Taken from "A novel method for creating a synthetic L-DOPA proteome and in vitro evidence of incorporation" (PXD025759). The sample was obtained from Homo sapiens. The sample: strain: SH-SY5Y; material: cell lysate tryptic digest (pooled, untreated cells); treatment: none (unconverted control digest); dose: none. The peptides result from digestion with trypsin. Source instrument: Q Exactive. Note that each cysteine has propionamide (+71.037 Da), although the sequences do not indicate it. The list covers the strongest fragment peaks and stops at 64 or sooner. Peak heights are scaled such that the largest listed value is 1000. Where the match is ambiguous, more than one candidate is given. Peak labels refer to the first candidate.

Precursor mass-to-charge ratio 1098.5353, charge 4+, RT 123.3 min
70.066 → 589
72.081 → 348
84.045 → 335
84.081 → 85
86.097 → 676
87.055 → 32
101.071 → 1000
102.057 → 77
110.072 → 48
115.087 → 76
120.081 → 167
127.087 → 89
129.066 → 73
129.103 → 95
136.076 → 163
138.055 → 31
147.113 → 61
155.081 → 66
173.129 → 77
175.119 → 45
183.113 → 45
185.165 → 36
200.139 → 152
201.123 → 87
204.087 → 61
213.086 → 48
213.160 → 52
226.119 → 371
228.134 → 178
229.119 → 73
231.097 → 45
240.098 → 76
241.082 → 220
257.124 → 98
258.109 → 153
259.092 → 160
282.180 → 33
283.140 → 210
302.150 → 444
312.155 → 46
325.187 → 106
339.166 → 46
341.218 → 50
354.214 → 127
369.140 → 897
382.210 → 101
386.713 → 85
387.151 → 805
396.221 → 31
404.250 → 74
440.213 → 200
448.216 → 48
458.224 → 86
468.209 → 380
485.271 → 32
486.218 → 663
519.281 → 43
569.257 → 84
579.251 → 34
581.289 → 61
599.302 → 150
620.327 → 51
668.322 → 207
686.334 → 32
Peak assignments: 147.11 = y1 +K, 404.25 = y4 +LSG, 519.28 = y5 +D, 620.33 = y6 +T, 259.09 = b2 +EE, 387.15 = b3 +Q, 486.22 = b4 +V, 599.30 = b5 +I, 686.33 = b6 +S, 129.10 = y1-H2O, 302.15 = y6-NH3^2, 241.08 = b2-H2O, 369.14 = b3-H2O, 468.21 = b4-H2O, 581.29 = b5-H2O, 668.32 = b6-H2O, 102.06 = a1, 231.10 = a2, 458.22 = a4, 127.09 = int(GP-CO), 155.08 = int(GP), 173.13 = int(IS-CO), 183.11 = int(IS-H2O), 185.17 = int(VI-CO), 200.14 = int(QV-CO), 201.12 = int(IS), 213.16 = int(VI), 226.12 = int(PQ), 228.13 = int(QV), 229.12 = int(DL), 240.10 = int(EQ-H2O), 258.11 = int(EQ), 283.14 = int(GPQ), 325.19 = int(PQV), 341.22 = int(QVI), 382.21 = int(GPQV), 396.22 = int(LGPQ), 70.07 = immonium P, 72.08 = immonium V, 84.05 = immonium E-H2O, 84.08 = immonium K-NH3, 86.10 = immonium L/I, 87.06 = immonium N, 101.07 = immonium Q, 110.07 = immonium H, 120.08 = immonium F
Top candidate: EEQVISLGPQVAEGENVFGVCHIFASFNDTFVHVTDLSGK (60%) / another sequence or form (40%)
Precursor neutral mass: 4390.112 Da